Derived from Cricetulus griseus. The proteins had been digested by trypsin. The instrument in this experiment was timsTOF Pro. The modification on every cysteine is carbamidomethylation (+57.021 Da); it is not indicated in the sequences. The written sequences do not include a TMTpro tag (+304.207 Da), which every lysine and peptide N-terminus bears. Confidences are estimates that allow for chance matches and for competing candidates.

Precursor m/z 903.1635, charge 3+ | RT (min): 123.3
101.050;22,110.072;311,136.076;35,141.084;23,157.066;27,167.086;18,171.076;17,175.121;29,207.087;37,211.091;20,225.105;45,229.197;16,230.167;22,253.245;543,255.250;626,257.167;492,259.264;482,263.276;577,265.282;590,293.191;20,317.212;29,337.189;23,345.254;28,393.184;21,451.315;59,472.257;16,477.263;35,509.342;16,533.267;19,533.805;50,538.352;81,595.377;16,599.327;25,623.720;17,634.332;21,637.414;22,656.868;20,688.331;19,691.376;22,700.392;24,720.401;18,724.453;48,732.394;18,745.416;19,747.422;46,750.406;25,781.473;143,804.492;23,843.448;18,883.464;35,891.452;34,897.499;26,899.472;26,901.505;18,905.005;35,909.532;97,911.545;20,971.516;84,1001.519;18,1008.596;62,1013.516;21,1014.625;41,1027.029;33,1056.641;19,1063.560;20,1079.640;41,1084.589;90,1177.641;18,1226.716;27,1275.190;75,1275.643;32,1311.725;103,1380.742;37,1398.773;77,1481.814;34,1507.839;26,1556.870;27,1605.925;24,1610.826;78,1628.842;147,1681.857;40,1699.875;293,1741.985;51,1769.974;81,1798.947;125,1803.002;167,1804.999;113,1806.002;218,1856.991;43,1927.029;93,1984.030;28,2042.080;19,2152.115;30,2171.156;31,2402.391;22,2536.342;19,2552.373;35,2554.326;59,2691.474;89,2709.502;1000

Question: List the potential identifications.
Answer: EEALHSIINSTEAVQGSVSK
Confidence: confident, 99%
Also possible: none found

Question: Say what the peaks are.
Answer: 110.07 is immonium H; 1699.88 is b13+; 1806.00 is y15-H2O+; 1628.84 is b12+; 781.47 is y5+; 1798.95 is b14+; 1311.73 is b9+; 909.53 is y6+; 1927.03 is b15+; 1084.59 is b7+; 971.52 is b6+; 538.35 is y2+; 1610.83 is b12-H2O+; 1398.77 is b10+; 1008.60 is y7+; 451.32 is y1+; 724.45 is y4+; 747.42 is b4+; 1079.64 is y8+; 1681.86 is b13-H2O+; 1380.74 is b10-H2O+; 1027.03 is b17-H2O++; 2152.12 is b18-H2O+; 1984.03 is b16+; 897.50 is parent-NH3+++; 750.41 is b11++; 637.41 is y3+; 691.38 is b10-NH3++; 634.33 is b3+